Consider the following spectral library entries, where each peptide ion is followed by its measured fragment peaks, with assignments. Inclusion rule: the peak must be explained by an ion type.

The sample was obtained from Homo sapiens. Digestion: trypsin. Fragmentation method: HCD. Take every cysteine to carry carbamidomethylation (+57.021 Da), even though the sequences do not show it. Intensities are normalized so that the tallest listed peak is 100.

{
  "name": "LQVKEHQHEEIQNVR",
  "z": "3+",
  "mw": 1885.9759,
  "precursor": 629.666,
  "peak_mz": [101.072, 110.072, 175.120, 225.125, 242.151, 371.203, 388.234, 512.763, 516.290, 567.789, 645.326, 701.337, 758.422, 773.906, 823.424, 823.925, 869.447, 887.461, 1024.523, 1152.570],
  "h": [11, 100, 42, 34, 86, 14, 9, 18, 21, 16, 18, 17, 52, 30, 23, 25, 10, 71, 71, 27],
  "ann": ["imm Q", "imm H", "y1", "b2-NH3", "b2", "y3-NH3", "y3", "y8++", "y4", "y9-H2O++", "y10++", "y11-NH3++", "y6", "y12++", "y13++", "y13++ 13C", "y7-H2O", "y7", "y8", "y9"]
}
Posterior probability: 99%

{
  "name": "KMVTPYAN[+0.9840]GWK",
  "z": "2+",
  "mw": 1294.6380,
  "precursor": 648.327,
  "peak_mz": [129.102, 130.086, 136.075, 147.113, 159.091, 201.123, 203.120, 231.116, 233.128, 242.132, 243.116, 244.108, 260.143, 261.123, 331.213, 332.161, 333.194, 341.199, 359.210, 390.213, 418.699, 432.263, 442.247, 447.186, 460.259, 504.209, 505.239, 576.278, 639.322, 639.816, 690.287, 739.340, 836.391, 906.435, 919.429, 937.439, 963.458, 1018.492, 1036.508, 1149.536, 1167.549],
  "h": [100, 7, 3, 16, 10, 3, 4, 3, 2, 5, 12, 2, 13, 3, 2, 8, 5, 12, 19, 45, 2, 1, 15, 13, 21, 3, 16, 13, 5, 19, 5, 7, 97, 13, 7, 58, 4, 6, 66, 9, 46],
  "ann": ["y1-H2O", "y1-NH3", "imm Y", "y1", "imm W", "int VT", "int MV-CO", "int MV", "int PY-CO", "b2-H2O", "b2-NH3", "int GW", "b2", "int PY", "a3", "int MVT", "y2", "b3-H2O", "b3", "y3", "y7++", "a4", "b4-H2O", "int PYAN[+0.9840]", "b4", "int PYAN[+0.9840]G", "y4", "y5", "precursor-H2O++", "precursor-NH3++", "int PYAN[+0.9840]GW", "y6", "y7", "b8", "y8-H2O", "y8", "b9", "y9-H2O", "y9", "b10", "y10"]
}
Posterior probability: 99%